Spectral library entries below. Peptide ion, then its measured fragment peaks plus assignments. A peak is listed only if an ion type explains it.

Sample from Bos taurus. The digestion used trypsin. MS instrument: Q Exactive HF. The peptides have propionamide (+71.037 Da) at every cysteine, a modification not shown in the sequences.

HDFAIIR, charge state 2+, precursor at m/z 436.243
86.097 / 60 = imm L/I
88.040 / 3 = imm D
110.072 / 100 = imm H
112.087 / 3 = imm R-NH3
120.081 / 11 = imm F
158.092 / 3 = y1-NH3
175.119 / 23 = y1
219.112 / 3 = int. FA
253.093 / 28 = b2
271.175 / 4 = y2-NH3
288.203 / 3 = y2
334.139 / 5 = int. DFA
382.150 / 6 = b3-H2O
401.283 / 3 = y3
427.236 / 3 = parent-H2O^2
472.324 / 5 = y4
584.273 / 5 = b5
619.390 / 28 = y5
734.421 / 27 = y6
ID confidence: 0.99

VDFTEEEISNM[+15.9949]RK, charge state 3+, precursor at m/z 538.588
120.081 / 100 = imm F
129.102 / 51 = y1-H2O
130.086 / 25 = y1-NH3
147.112 / 41 = y1
187.107 / 49 = a2
215.102 / 46 = b2
215.138 / 25 = int. EI-CO
243.135 / 17 = int. EI
564.296 / 14 = y4
567.260 / 13 = y9-H2O^2
576.268 / 35 = y9^2
587.322 / 20 = y5-CH4SO
626.796 / 55 = y10^2
651.320 / 40 = y5
668.332 / 28 = y11-CH4SO^2
700.320 / 58 = y11^2
725.843 / 16 = y12-CH4SO^2
726.340 / 22 = y12-CH4SO^2 isotope
749.340 / 17 = y12-NH3^2
757.857 / 62 = y12^2
764.404 / 28 = y6
893.451 / 27 = y7
1022.481 / 17 = y8
ID confidence: 0.99

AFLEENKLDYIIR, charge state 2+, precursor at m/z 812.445
120.081 / 100 = imm F
136.076 / 95 = imm Y
175.119 / 53 = y1
191.117 / 61 = a2
215.139 / 32 = int. LE-CO
219.113 / 90 = b2
243.136 / 25 = int. LE
332.197 / 27 = b3
461.232 / 34 = b4
564.349 / 59 = y4
646.844 / 53 = y10^2
679.378 / 35 = y5
703.383 / 46 = y11^2
776.917 / 37 = y12^2
792.462 / 52 = y6
803.942 / 40 = parent-NH3^2
1034.599 / 41 = y8
1060.535 / 29 = b9
1163.629 / 51 = y9
1292.688 / 52 = y10
ID confidence: 0.90

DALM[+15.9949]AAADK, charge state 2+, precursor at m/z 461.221
84.081 / 12 = imm K-NH3
86.097 / 100 = imm L/I
88.040 / 17 = a1
129.102 / 19 = y1-H2O
130.086 / 12 = y1-NH3
143.082 / 3 = int. AA
147.113 / 23 = y1
157.134 / 8 = int. AL-CO
159.076 / 61 = a2
185.128 / 5 = int. AL
187.071 / 57 = b2
219.080 / 5 = int. M[+15.9949]A
261.127 / 10 = int. LM[+15.9949]
262.141 / 13 = y2
272.160 / 4 = a3
279.649 / 5 = y6-CH4SO^2
282.145 / 5 = b3-H2O
290.117 / 6 = int. M[+15.9949]AA
300.155 / 20 = b3
303.129 / 15 = y6-NH3^2
311.646 / 4 = y6^2
332.166 / 4 = int. ALM[+15.9949]
333.177 / 16 = y3
336.189 / 12 = y7-CH4SO^2
368.189 / 28 = y7^2
404.213 / 20 = y4
429.222 / 10 = parent-CH4SO^2
475.250 / 55 = y5
525.266 / 4 = b6-CH4SO
558.288 / 28 = y6-CH4SO
622.284 / 44 = y6
671.370 / 16 = y7-CH4SO
735.364 / 11 = y7
ID confidence: 0.99